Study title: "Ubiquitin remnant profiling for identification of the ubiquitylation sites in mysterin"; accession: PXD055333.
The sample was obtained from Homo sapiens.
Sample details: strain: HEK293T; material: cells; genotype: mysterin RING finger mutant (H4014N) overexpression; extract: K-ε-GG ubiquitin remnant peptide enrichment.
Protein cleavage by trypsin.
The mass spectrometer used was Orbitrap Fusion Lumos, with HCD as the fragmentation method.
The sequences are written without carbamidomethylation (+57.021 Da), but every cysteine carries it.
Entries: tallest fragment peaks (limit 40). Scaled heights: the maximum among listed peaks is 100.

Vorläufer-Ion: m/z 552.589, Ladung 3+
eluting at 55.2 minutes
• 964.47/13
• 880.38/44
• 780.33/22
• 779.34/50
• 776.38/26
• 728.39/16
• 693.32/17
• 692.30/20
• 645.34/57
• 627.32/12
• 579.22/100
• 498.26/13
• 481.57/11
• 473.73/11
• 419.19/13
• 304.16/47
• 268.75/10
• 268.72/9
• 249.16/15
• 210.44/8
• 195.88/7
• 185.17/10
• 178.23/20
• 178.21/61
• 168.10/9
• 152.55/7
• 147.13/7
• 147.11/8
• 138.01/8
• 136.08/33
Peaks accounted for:
| m/z | ion |
|---|---|
| 304.16 | y2 +ER |
| 419.19 | y3 +D |
| 579.22 | y4 +C |
| 779.34 | y6 +SI |
| 880.38 | y7 +T |
| 498.26 | b4 |
| 645.34 | b5 +F |
| 776.38 | b6 +M |
| 627.32 | b5-H2O |
| 473.73 | b8-H2O++ |
Proposed peptide: K(+114.04)PASFMTSICDER - 99%
PTMs: a diglycine remnant of ubiquitin on K1 | Formula: C68H110N20O24S2 | Calculated mass: 1654.7443 Da | Explained intensity: 54% | Cleavages seen: 7 of 12 | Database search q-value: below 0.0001 | Observed mass: 1654.745 Da | Stretches of unproven order: K1-S4, S8-I9, E12-R13